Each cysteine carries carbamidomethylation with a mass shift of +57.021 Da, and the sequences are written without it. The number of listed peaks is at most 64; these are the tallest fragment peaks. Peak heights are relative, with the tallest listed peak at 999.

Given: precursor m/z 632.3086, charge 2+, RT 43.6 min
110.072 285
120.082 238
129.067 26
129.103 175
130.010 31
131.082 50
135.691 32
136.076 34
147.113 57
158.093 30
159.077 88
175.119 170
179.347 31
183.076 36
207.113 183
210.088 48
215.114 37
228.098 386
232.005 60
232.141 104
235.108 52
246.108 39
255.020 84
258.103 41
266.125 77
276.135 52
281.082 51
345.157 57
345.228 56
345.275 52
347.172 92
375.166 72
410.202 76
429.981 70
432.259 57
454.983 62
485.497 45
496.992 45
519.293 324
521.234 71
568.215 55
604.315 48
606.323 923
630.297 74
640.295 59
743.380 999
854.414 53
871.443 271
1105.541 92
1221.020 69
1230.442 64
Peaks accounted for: imm(H) (110.07), imm(F) (120.08), a2+ (131.08), y1-NH3+ (158.09), b2+ (159.08), y1+ (175.12), internal SF-CO (207.11), y2-NH3+ (215.11), b3-H2O+ (228.10), y2+ (232.14), internal SF (235.11), b3+ (246.11), internal QH (266.13), internal FQ (276.14), y3+ (345.23), b4-H2O+ (375.17), y4+ (432.26), y5+ (519.29), b5+ (521.23), y6+ (606.32), b6-H2O+ (640.30), y7+ (743.38), y8-NH3+ (854.41), y8+ (871.44), y10+ (1105.54)
Shortlist:
* ASSFQHSSSLGR - secure, 99%
Precursor mass error: +1.8 ppm; Taxon: Homo sapiens; Observed mass: 1262.603 Da

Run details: Species of origin: Homo sapiens. Recorded for this sample: strain: HEK293T; material: cells; method: Q Exactive, data-dependent MS/MS. Method used for fragmentation: HCD.